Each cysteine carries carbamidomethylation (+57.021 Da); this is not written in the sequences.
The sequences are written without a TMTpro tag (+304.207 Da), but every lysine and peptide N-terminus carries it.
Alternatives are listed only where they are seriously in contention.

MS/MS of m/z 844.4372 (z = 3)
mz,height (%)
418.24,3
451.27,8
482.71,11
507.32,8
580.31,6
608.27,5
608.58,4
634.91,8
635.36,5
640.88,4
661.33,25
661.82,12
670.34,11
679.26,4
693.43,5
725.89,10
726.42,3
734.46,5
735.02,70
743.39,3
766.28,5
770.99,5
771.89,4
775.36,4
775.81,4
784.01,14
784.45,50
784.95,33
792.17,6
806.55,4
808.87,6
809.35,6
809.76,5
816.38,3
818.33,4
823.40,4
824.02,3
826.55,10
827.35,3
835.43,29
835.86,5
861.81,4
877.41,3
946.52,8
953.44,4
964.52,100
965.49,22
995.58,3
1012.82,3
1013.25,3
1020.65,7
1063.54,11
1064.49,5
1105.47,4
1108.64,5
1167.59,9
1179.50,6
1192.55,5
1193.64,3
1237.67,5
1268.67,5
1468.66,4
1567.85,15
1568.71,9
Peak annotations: 418.24 [b_1], 482.71 [y_9 2+], 507.32 [y_4], 608.27 [y_5], 661.33 [y_6-H2O or b_10-H2O 2+], 670.34 [b_10 2+], 725.89 [b_11-H2O 2+], 735.02 [b_11 2+], 784.45 [b_12 2+], 806.55 [a_5], 824.02 [b_13-H2O 2+], 946.52 [y_9-H2O], 964.52 [y_9], 965.49 [y_9 isotope], 1013.25 [b_17 2+], 1020.65 [b_7], 1063.54 [y_10], 1064.49 [y_10 isotope], 1167.59 [b_8], 1192.55 [y_11], 1193.64 [y_11 isotope], 1268.67 [b_9], 1468.66 [b_11], 1567.85 [b_12], 1568.71 [b_12 isotope]
Call: LLDSTGEFTAEVPTSATGQFR
Estimated probability: 99%
Other possibilities: nothing close
PTMs: only the fixed ones | Elemental formula: C105[13C]7H176N26[15N]2O38 | Cleavages seen: 9 of 20 | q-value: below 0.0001 | Neutral mass: 2530.290 Da | Residues whose order the peaks leave open: L2-E7, P13-A16, G18-R21

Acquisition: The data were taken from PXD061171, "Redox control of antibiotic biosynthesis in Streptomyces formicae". The sample was taken from Streptomyces formicae. For digestion, trypsin was used. Fragmentation was carried out by CID, with Orbitrap Eclipse as the instrument. Fragment m/z values are accurate only to about 0.5.